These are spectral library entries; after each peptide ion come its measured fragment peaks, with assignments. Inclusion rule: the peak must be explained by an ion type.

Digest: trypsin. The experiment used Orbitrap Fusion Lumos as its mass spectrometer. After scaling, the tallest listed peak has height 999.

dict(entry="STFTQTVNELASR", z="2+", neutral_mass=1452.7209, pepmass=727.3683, x=np.array([161.091, 171.076, 175.119, 189.087, 201.124, 221.128, 231.112, 249.123, 318.145, 333.188, 446.272, 500.260, 575.312, 648.299, 689.356, 718.371, 788.422, 872.447, 889.470, 999.503, 1017.525, 1101.566, 1118.572, 1247.647, 1265.630]), i=np.array([80, 68, 153, 82, 64, 72, 59, 71, 174, 98, 158, 82, 65, 104, 533, 61, 438, 62, 999, 174, 630, 54, 708, 59, 115]), annotation=["a2", "b2-H2O", "y1", "b2", "int(TV)", "int(TF-CO)", "int(TF-H2O)", "int(TF)", "b3-H2O", "y3", "y4", "y9-H2O²⁺", "y5", "b6-H2O", "y6", "parent-H2O²⁺", "y7", "y8-NH3", "y8", "y9-H2O", "y9", "y10-NH3", "y10", "y11-H2O", "y11"])
Match confidence: almost certain